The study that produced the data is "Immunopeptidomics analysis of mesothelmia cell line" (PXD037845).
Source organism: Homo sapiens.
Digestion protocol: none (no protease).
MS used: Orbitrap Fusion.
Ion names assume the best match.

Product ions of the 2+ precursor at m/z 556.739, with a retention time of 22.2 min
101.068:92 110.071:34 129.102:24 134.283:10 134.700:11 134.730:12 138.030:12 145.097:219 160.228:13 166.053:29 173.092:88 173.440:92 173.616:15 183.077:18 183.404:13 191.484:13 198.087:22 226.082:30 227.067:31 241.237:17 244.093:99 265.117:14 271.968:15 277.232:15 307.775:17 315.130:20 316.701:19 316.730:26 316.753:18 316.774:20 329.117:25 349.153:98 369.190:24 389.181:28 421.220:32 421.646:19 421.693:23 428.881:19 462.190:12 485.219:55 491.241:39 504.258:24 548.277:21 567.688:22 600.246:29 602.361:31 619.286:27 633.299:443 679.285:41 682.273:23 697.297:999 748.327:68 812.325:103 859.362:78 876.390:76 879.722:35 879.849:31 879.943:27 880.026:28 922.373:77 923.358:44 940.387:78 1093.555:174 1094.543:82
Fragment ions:
y(1) 166.053
y(2) 329.117
y(3) 485.219
y(4) 600.246
y(5) 697.297
y(5) 2+ 349.153
y(6) 812.325
y(7) 940.387
b(2) 173.092
y(2)-CH4SO 265.117
y(3)-CH4SO 421.220
y(5)-CH4SO 633.299
y(5)-H2O 679.285
y(6)-CH4SO 748.327
y(7)-CH4SO 876.390
y(7)-H2O 922.373
y(7)-NH3 923.358
a(2) 145.097
internal QD 244.093
internal AQD 315.130
internal PDR 369.190
Proposed peptide: TAQDPDRYM(ox) (confidence 99%)
Chemical formula: C45H69N13O18S
Calculated monoisotopic mass: 1111.4604 Da
Intensity explained: 67%
Backbone bonds with an ion: 7 of 8
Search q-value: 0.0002
Protein's organism: Homo sapiens
Measured neutral mass: 1111.463 Da